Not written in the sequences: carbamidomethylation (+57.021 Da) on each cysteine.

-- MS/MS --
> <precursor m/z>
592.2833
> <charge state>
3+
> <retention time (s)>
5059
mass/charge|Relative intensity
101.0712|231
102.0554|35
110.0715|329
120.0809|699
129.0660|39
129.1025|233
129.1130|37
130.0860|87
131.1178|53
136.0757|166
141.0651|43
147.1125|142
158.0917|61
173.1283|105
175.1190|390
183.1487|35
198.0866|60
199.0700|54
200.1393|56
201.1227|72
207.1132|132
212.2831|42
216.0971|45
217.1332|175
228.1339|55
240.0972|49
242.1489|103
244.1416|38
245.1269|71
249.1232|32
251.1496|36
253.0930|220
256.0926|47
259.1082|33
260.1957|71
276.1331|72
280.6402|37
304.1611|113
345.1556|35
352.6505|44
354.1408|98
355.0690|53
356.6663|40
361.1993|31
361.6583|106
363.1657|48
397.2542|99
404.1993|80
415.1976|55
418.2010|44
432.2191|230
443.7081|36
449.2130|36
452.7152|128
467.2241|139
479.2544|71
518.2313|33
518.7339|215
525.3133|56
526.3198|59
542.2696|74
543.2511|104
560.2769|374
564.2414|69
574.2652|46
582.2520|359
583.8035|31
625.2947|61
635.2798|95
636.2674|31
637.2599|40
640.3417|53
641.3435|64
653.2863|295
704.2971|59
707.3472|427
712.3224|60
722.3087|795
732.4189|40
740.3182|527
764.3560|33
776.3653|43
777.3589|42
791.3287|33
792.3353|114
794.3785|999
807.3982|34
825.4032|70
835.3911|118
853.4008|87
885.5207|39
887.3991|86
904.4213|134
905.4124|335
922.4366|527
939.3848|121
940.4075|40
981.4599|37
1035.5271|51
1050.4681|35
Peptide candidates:
* HDTLDASLQSFQQER (0.99)
Bond coverage: 13 of 14
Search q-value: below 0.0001
Peak annotations: imm. Q at 101.07; imm. E at 102.06; imm. H at 110.07; imm. F at 120.08; imm. R at 129.11; y1-NH3+ at 158.09; internal SL-CO at 173.13; y1+ at 175.12; internal QS-H2O at 198.09; internal SL at 201.12; internal QS at 216.10; internal LQ at 242.15; b2+ at 253.09; internal FQ at 276.13; y4++ at 280.64; y2+ at 304.16; internal QSF-H2O at 345.16; b3+ at 354.14; b7-H2O++ at 361.66; internal QSF at 363.17; y3-NH3+ at 415.20; b8-H2O++ at 418.20; y3+ at 432.22; b4-H2O+ at 449.21; y7-H2O++ at 452.72; b4+ at 467.22; y4-H2O+ at 542.27; y4-NH3+ at 543.25; y4+ at 560.28; b5-H2O+ at 564.24; b5+ at 582.25; a6+ at 625.29; b6-H2O+ at 635.28; b6+ at 653.29; y5+ at 707.35; a7+ at 712.32; b7-H2O+ at 722.31; b7+ at 740.32; y6-H2O+ at 776.37; y6-NH3+ at 777.36; y6+ at 794.38; a8+ at 825.40; b8-H2O+ at 835.39; b8+ at 853.40; y7-H2O+ at 904.42; y7-NH3+ at 905.41; y7+ at 922.44; b9+ at 981.46; y8+ at 1035.53

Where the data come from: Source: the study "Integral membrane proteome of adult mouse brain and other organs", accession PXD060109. The sample originates from Mus musculus. Sample conditions: genotype: wild type; material: heart; extract: integral membrane fraction (carbonate-extracted); time: adult. The digestion used trypsin.